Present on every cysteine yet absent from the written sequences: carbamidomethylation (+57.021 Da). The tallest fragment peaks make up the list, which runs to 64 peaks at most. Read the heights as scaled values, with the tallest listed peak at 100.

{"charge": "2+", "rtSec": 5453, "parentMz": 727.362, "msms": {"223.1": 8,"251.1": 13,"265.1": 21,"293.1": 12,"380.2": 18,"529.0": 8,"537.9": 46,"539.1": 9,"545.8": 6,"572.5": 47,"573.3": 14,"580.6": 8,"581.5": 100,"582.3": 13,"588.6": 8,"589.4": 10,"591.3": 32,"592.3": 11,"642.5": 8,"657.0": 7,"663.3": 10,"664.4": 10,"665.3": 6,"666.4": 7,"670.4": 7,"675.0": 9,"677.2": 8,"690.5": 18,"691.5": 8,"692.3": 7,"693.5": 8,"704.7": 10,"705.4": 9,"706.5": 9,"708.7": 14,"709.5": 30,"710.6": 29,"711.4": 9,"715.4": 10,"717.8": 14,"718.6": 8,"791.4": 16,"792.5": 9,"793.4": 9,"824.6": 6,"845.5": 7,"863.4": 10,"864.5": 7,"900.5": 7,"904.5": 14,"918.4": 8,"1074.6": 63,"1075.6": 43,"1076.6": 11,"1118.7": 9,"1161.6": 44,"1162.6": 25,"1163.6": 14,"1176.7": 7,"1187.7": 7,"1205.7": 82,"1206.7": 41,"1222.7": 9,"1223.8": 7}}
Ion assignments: nothing assigned
Plausible peptides: none found
Precursor neutral mass: 1452.709 Da

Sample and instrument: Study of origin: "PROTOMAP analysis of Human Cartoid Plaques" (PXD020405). Sample organism: Homo sapiens. Recorded for this sample: material: carotid atherosclerotic plaque tissue; clinical group: carotid atherosclerosis; method: SDS-PAGE in-gel tryptic digest, label-free LC-MS/MS; fraction: gel band 1. Protease used: trypsin. Fragmentation type: CID. The fragment scans are low resolution (about ±0.5 m/z).